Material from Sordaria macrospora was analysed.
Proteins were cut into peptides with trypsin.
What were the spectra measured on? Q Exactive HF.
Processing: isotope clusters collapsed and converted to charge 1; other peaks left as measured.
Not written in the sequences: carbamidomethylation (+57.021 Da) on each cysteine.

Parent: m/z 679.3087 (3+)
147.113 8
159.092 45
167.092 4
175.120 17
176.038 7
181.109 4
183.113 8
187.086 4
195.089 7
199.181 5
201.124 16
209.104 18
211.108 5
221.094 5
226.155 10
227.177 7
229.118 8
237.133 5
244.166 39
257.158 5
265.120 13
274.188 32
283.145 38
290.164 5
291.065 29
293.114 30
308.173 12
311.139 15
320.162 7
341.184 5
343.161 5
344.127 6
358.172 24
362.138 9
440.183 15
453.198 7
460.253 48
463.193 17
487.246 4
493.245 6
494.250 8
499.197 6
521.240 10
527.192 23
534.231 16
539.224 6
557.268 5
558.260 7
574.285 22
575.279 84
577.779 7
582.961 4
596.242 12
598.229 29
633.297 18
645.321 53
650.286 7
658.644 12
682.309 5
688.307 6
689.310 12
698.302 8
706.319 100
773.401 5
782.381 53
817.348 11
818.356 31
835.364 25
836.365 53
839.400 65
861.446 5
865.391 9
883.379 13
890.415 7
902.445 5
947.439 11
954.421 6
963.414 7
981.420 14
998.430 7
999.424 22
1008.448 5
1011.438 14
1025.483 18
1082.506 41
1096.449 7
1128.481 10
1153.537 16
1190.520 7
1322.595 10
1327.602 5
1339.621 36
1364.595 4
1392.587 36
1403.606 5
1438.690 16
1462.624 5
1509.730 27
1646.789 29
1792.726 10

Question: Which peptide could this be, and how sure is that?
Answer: (fo)-M(ox)DVHAVWAGWGHASENPK, 90%

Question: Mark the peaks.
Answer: [(147.113, "y1"), (159.092, "imm W"), (176.038, "b1"), (226.155, "y2-H2O"), (244.166, "y2"), (291.065, "b2"), (308.173, "int VHA"), (341.184, "y3-NH3"), (362.138, "a3"), (463.193, "b4-CH4SO"), (494.250, "int HAVW"), (499.197, "a4"), (527.192, "b4"), (534.231, "b5-CH4SO"), (574.285, "y5"), (598.229, "b5"), (633.297, "b6-CH4SO"), (645.321, "y6"), (782.381, "y7"), (839.400, "y8"), (883.379, "b7"), (890.415, "b8-CH4SO"), (947.439, "b9-CH4SO"), (954.421, "b8"), (1008.448, "y9-NH3"), (1011.438, "b9"), (1025.483, "y9"), (1082.506, "y10"), (1153.537, "y11"), (1322.595, "y12-NH3"), (1327.602, "b12-CH4SO"), (1339.621, "y12"), (1438.690, "y13"), (1462.624, "b13"), (1509.730, "y14"), (1646.789, "y15")]

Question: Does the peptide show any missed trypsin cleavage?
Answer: No missed sites.

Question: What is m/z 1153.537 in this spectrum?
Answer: m/z 1153.537 is due to y11, that is, the last 11 residues (AGWGHASENPK), charge 1+.

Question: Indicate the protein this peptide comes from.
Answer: Biotin carboxylase (SMACR_09567, A0A8S8ZG96), residues 134 to 151.